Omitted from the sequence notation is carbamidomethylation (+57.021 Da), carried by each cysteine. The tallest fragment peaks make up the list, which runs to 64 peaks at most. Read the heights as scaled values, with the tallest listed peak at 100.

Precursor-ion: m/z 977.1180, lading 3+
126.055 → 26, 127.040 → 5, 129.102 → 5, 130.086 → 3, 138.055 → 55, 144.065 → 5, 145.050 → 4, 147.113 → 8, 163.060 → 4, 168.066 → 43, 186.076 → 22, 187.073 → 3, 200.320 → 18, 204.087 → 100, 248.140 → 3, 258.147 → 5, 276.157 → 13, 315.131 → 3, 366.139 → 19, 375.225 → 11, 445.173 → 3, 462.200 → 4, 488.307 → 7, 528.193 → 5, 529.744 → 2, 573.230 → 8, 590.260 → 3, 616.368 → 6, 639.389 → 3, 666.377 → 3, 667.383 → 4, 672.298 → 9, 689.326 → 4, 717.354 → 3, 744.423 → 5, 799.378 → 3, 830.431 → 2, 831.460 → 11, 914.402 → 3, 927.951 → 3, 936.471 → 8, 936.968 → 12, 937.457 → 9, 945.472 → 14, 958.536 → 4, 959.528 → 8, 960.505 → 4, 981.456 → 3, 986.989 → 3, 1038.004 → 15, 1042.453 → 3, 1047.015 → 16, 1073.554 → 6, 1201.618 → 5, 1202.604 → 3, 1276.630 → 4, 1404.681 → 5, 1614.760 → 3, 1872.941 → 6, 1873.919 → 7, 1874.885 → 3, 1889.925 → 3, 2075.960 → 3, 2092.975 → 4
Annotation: y1 +K (147.11) | y2 +E (276.16) | y3 +V (375.23) | y4 +L (488.31) | y5 +Q (616.37) | y6 +Q (744.42) | y7 +S (831.46) | y8 +Q (959.53) | y9 +N (1073.55) | y10 +Q (1201.62) | b4 (462.20) | b5 +Q (590.26) | b6 +V (689.33) | y1-H2O (129.10) | y1-NH3 (130.09) | y2-H2O (258.15) | b4-NH3 (445.17) | b5-NH3 (573.23) | b6-NH3 (672.30) | b7-H2O (799.38) | b8-NH3 (914.40) | b9-NH3 (1042.45) | a2 (248.14) | HexNAc fragment oxonium (138.06) | HexNAc fragment oxonium (144.07) | HexNAc-2H2O oxonium (168.07) | HexNAc-H2O oxonium (186.08) | HexNAc oxonium (204.09) | HexHexNAc oxonium (366.14) | Hex2HexNAc oxonium (528.19) | Y0²⁺ (945.47) | Y1²⁺ (1047.02) | Y0 (1889.93) | int GE (187.07) | int GEQ (315.13)
Best match: QFGEQVQNQSQQLVEK carrying about 1038 Da of N-glycan of unsettled composition, taking the precursor as the M+1 isotope peak (prob. 90%)
Precursor neutral mass: 2928.332 Da

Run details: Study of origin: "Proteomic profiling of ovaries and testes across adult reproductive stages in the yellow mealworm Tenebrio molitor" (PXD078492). Sample source (organism): Tenebrio molitor. Sample details: material: ovary; time: 1 days post-eclosion. Proteolysis: trypsin. Data were collected with HCD fragmentation on Q Exactive HF.